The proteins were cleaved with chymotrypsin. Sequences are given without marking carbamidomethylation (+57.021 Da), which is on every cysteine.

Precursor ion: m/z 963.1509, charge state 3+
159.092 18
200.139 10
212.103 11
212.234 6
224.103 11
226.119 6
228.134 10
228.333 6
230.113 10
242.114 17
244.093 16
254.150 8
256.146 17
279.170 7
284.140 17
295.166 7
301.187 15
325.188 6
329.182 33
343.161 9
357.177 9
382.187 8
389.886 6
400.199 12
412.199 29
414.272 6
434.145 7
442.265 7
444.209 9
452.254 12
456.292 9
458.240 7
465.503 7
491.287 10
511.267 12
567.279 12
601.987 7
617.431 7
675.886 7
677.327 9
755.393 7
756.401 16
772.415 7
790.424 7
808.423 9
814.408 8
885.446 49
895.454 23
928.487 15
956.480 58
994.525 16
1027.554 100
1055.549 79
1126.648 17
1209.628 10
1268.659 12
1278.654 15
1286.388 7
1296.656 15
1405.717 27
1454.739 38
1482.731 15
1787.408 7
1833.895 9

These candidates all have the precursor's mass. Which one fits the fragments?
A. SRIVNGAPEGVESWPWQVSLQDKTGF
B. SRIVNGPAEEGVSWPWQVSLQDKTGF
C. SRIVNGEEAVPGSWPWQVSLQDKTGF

C. Ion matches (b and y): 11 for A, 11 for B and 15 for C.

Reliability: confident
Annotation: a10 at 1027.554, b10 at 1055.549, b9 at 956.480, b8 at 885.446, a14 at 1454.739, SLQ internal at 329.182, PWQ internal at 412.199, y12 at 1405.717, y8 at 895.454, immonium W at 159.092, PGS internal at 242.114, y5 2+ at 284.140, y9 at 994.525, QD internal at 244.093, b7 at 756.401, b14 at 1482.731, b13 at 1296.656, b13-H2O at 1278.654, a9 at 928.487, a13 at 1268.659, PWQV internal at 511.267, y4 at 452.254, y5 at 567.279, PGS-H2O internal at 224.103, QV-CO internal at 200.139, QV internal at 228.134, b12 at 1209.628, y7 at 808.423, b4 at 456.292, LQD internal at 357.177, y6-H2O at 677.327, SLQD internal at 444.209, VPG internal at 254.150, AVPG internal at 325.188